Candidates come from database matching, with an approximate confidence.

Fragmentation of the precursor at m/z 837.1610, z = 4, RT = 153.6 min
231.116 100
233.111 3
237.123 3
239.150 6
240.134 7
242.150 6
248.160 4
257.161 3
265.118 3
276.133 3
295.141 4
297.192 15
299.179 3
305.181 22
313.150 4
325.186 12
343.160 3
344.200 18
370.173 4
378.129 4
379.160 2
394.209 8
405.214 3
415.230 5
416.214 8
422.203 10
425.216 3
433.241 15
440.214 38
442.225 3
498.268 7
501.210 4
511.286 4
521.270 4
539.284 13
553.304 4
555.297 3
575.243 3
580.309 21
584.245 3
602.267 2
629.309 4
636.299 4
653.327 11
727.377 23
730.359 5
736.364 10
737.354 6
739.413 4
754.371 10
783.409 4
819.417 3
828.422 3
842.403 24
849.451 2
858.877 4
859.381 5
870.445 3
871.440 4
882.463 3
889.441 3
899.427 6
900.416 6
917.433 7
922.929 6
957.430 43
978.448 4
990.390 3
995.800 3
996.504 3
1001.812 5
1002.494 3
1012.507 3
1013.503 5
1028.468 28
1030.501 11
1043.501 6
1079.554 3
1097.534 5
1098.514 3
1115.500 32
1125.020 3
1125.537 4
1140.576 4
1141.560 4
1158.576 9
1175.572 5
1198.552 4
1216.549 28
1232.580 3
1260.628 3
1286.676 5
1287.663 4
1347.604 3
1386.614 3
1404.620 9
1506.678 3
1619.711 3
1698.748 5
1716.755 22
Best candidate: MVIPGGIDVNTYLQKPSQGMTSADDFFQGTK - secure, 99%
Modified residues: none
Formula: C147H229N37O48S2
Monoisotopic mass: 3344.6057 Da
Mass error: +2.7 ppm
Bond coverage: 23 of 30
Protein: Dihydropyrimidinase-related protein 1 (Crmp1, P97427)
Organism: Mus musculus
Residues the ladder does not order: M1-V2, P4-G5, I7-D8, N10-T11, L13-Q14, S17-Q18, T30-K31
Assigned peaks:
b2+ 231.12
int TY-CO 237.12
int LQ 242.15
y2+ 248.16
int QK 257.16
int TY 265.12
int FQ 276.13
int PSQ-H2O 295.14
y3+ 305.18
int PSQ 313.15
int IPGG 325.19
int GGID 343.16
b3+ 344.20
int PSQG 370.17
int DDF 378.13
int NTY 379.16
int YLQ 405.21
y4-H2O+ 415.23
y4-NH3+ 416.21
y4+ 433.24
int PGGID 440.21
b5+ 498.27
int PSQGM 501.21
int PGGIDV 539.28
b6+ 555.30
y5+ 580.31
y6+ 727.38
b8+ 783.41
y7+ 842.40
y16++ 858.88
y16++ 13C 859.38
y17++ 922.93
y8+ 957.43
y18-NH3++ 978.45
y9+ 1028.47
y19++ 1043.50
b11-H2O+ 1079.55
y10+ 1115.50
y20++ 1125.02
y11+ 1216.55
y22++ 1232.58
b12+ 1260.63
y12+ 1347.60
y13-H2O+ 1386.61
y13+ 1404.62
y15+ 1619.71
y16-H2O+ 1698.75
y16+ 1716.76

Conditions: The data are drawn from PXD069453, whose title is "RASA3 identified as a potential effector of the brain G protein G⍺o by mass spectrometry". In terms of species, the sample is from Mus musculus. Experimental condition: material: whole brain lysate immunoprecipitate; treatment: control IgG IP; extract: gel plug in-gel tryptic digest. Proteins were digested with trypsin. Measured on Q Exactive Plus (HCD).